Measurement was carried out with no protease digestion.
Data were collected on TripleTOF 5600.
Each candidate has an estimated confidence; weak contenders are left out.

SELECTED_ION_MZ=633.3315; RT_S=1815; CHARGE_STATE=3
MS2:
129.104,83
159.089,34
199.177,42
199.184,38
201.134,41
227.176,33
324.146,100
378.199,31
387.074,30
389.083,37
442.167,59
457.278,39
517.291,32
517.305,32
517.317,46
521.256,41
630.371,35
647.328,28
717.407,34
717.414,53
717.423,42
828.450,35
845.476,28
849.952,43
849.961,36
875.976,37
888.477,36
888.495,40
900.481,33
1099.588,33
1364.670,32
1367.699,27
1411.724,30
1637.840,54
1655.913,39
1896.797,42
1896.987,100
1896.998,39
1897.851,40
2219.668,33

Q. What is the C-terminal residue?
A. E, that is, glutamate.

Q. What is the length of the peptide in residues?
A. The peptide has 15 residues.

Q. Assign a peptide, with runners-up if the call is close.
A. LLWHWDTTQSLKQLE, very strong

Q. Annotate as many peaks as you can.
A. {"159.09": "imm W", "199.18": "a2+", "227.18": "b2+", "457.28": "QSLK internal", "517.31": "y4+", "630.37": "y5+", "717.41": "y6+", "828.45": "y7-NH3+", "845.48": "y7+", "875.98": "b14++", "1364.67": "b11-NH3+", "1637.84": "b13+"}

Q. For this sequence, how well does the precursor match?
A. The mass error is -0.4 ppm, as the calculated m/z is 633.3317.

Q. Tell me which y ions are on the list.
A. y4, y5, y6 and y7.